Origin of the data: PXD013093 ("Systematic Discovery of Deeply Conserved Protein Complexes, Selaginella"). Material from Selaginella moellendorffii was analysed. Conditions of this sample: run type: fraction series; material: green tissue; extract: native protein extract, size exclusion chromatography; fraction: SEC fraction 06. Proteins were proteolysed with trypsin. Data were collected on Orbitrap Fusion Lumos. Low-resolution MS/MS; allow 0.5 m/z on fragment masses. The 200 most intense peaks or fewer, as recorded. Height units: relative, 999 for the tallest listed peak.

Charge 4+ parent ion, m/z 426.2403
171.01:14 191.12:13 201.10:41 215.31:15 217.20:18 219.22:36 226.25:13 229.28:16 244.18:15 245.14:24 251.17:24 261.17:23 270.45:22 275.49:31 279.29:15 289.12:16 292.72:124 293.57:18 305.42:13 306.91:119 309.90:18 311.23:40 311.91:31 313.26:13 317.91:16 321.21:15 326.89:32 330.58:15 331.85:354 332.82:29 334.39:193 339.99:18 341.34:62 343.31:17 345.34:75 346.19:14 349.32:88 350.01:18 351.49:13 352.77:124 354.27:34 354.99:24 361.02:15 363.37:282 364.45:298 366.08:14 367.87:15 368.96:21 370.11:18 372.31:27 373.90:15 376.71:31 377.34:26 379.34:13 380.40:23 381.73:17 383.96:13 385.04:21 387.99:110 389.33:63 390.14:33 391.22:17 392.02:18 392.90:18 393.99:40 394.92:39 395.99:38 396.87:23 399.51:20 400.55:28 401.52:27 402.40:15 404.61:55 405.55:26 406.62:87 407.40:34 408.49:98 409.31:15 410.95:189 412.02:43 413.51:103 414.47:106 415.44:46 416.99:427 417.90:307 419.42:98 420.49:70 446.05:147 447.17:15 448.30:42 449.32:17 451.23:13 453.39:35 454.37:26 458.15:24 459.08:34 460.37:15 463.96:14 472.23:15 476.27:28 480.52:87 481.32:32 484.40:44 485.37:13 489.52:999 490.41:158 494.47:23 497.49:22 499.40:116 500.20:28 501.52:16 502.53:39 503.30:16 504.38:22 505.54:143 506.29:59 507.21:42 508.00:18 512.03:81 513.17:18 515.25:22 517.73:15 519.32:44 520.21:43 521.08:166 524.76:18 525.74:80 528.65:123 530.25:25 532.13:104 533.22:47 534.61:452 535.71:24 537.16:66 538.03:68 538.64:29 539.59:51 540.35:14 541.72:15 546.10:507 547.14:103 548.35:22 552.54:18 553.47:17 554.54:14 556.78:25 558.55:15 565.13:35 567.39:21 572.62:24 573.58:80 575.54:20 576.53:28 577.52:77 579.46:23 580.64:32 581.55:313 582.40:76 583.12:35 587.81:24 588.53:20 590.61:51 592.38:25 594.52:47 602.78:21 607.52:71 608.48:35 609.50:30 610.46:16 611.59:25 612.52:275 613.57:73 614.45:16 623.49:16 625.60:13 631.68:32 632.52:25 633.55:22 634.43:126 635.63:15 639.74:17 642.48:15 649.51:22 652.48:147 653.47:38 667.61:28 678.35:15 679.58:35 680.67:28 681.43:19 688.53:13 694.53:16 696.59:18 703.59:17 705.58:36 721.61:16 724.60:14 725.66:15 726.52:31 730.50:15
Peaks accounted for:
489.52  y(8)^2
546.10  y(9)^2
534.61  y(14)^3
331.85  y(5)^2
364.45  y(9)^3
363.37  b(7)^2
612.52  b(6)
521.08  b(10)^2
446.05  y(7)^2
505.54  y(13)^3
306.91  b(6)^2
499.40  b(5)
406.62  b(8)^2
512.03  b(10)-18^2
613.57  b(6) 13C
500.20  b(5) 13C
Best candidate: TSRPGILSIDIHHQK, almost certain
Molecular formula: C74H124N24O22; Monoisotopic mass: 1700.9322 Da; Precursor error: -0.1 ppm; Share of listed intensity explained: 35%; Bond coverage: 7 of 14; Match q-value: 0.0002; Order not fixed by the main ion series: R3-G5, I9-D10, I11-K15